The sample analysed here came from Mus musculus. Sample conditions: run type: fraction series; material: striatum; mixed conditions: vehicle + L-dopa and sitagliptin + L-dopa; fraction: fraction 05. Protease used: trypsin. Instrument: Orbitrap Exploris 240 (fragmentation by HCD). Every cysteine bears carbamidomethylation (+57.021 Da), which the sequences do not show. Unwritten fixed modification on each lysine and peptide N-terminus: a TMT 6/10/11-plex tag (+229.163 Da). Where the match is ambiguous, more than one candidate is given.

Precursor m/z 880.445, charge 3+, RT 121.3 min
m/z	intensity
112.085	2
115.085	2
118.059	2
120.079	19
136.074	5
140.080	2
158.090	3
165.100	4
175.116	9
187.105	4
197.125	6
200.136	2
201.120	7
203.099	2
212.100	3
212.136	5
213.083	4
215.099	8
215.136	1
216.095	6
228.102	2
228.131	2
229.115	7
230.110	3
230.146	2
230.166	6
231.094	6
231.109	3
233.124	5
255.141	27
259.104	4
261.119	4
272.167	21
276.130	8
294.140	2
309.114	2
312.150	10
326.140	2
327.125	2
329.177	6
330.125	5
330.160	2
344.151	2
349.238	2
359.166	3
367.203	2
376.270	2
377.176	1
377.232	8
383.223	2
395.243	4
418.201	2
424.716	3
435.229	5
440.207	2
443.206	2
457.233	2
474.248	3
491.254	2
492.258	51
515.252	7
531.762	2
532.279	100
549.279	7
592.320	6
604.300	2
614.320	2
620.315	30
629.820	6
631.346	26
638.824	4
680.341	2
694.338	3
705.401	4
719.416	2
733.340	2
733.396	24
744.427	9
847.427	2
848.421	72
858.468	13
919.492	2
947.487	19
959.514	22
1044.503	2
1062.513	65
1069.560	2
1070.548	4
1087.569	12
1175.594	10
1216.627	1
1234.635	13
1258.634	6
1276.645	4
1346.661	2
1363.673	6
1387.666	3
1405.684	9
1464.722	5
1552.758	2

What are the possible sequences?
FDGALN(deam)VDLTEFQTNLVPYPR (confidence 99%)

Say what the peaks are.
ion	m/z
y4	532.279
b6	848.421
b8	1062.513
b2	492.258
b4	620.315
y2-NH3	255.141
y5	631.346
b5	733.396
y8	959.514
y2	272.167
b7	947.487
immonium F	120.079
y7	858.468
y10	1234.635
y9	1087.569
b9	1175.594
int. DLT-H2O	312.150
y6	744.427
y1	175.116
b11	1405.684
int. FQ	276.130
int. N(deam)V	215.099
b1	377.232
int. LN(deam)	229.115
int. LN(deam)-CO	201.120
b3	549.279
y4-NH3	515.252
cleaved tag	230.166
int. TN	216.095
y11	1363.673
a4	592.320
b10-H2O	1258.634
int. TE	231.094
int. TNL	329.177
int. VP	197.125
immonium Y	136.074
int. PY-CO	233.124
int. N(deam)VD	330.125
y3	435.229
y12	1464.722
int. TE-H2O	213.083
int. N(deam)V-CO	187.105
a5	705.401
int. PY	261.119
y9-NH3	1070.548
b10	1276.645
b2-H2O	474.248
b11-H2O	1387.666
int. FQT-H2O	359.166
int. QT-H2O	212.100
int. QT	230.110
y1-NH3	158.090
y3-NH3	418.201
b12	1552.758
y9-H2O	1069.560
int. LN(deam)VD	443.206
int. QTNL	457.233
int. TE-CO	203.099
b8-H2O	1044.503
immonium R-NH3	112.085
y5-NH3	614.320
int. DLT	330.160
int. QTN	344.151
a1	349.238
a7	919.492
int. QTN-H2O	326.140
int. NL	228.131
int. NL-CO	200.136
y11-NH3	1346.661
y10-H2O	1216.627
int. FQT	377.176
int. LT	215.136

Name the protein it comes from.
Tubulin alpha-1A chain (Tuba1a, P68369), residues 244 to 264; number of other genes with the same peptide: 7.

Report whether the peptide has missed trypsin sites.
No.